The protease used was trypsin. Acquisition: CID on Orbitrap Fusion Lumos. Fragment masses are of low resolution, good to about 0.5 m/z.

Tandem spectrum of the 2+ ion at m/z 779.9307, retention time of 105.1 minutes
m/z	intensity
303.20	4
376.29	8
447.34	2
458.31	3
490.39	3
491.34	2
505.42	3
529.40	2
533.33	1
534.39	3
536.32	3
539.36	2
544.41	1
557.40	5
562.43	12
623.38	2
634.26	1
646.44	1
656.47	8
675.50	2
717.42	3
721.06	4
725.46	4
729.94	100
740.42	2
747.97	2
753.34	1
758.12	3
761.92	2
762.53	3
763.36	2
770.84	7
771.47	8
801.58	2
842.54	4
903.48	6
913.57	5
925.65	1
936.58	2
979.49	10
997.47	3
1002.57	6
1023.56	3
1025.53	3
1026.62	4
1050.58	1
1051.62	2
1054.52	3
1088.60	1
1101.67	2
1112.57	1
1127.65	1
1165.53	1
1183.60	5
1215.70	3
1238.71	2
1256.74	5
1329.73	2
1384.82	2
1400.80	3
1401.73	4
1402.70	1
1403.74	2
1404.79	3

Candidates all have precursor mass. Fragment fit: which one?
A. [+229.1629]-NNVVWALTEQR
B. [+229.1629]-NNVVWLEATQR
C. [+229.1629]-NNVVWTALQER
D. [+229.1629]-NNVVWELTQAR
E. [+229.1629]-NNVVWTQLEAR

It is A, [+229.1629]-NNVVWALTEQR. b and y ions that find a matching peak: 17 for A, 12 for B, 11 for C, 10 for D and 10 for E.

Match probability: 99%
Fragment annotation: y2 = 303.20, y4 = 533.33, y6 = 717.42, y7 = 903.48, y8 = 1002.57, y9 = 1101.67, y10 = 1215.70, b2 = 458.31, b3 = 557.40, b4 = 656.47, b5 = 842.54, b6 = 913.57, b7 = 1026.62, b8 = 1127.65, b9 = 1256.74, b10 = 1384.82, b3-18 = 539.36, b9-18 = 1238.71, a3 = 529.40